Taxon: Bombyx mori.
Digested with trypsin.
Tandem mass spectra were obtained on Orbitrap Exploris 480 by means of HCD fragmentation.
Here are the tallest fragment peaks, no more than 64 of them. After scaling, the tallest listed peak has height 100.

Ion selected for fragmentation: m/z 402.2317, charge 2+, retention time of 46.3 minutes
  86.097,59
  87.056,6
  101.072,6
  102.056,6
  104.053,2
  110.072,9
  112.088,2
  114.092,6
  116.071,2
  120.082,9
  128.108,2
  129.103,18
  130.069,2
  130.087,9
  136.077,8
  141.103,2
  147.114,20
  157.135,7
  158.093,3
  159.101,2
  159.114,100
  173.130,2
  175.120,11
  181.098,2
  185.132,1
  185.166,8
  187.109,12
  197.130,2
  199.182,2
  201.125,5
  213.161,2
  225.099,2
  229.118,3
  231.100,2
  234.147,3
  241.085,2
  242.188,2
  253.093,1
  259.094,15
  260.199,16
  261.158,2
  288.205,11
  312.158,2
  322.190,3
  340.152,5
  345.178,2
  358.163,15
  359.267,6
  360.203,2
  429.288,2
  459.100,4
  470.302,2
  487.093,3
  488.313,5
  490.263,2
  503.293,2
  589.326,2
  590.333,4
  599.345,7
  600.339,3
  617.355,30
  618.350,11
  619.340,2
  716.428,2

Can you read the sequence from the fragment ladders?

The precursor m/z of 402.2317 at charge 2+ translates to a neutral mass of 802.449 Da.

We read the y series from the C-terminus, starting from water plus a proton (19.018):
y1 147.114: +128.096 = K
y2 260.199: +113.085 = L/I
y3 359.267: +99.068 = V
y4 488.313: +129.046 = E
y5 617.355: +129.042 = E
y6 716.428: +99.073 = V
Remainder from the last y ion to MH+: 87.03 = S

Spectrum assigned to SVEEVLK (calc. 802.444 Da). The mass differences alone cannot distinguish L from I.

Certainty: confident
Peaks accounted for: [(147.11, "y1"), (260.20, "y2"), (359.27, "y3"), (488.31, "y4"), (617.36, "y5"), (716.43, "y6"), (187.11, "b2"), (129.10, "y1-H2O"), (130.09, "y1-NH3"), (242.19, "y2-H2O"), (470.30, "y4-H2O"), (599.35, "y5-H2O"), (159.11, "a2"), (185.17, "internal-VL-CO"), (201.13, "internal-VE-CO"), (213.16, "internal-VL"), (229.12, "internal-VE"), (231.10, "internal-EE-CO"), (241.09, "internal-EE-H2O"), (259.09, "internal-EE"), (340.15, "internal-VEE-H2O"), (358.16, "internal-VEE"), (86.10, "imm(L/I)"), (102.06, "imm(E)")]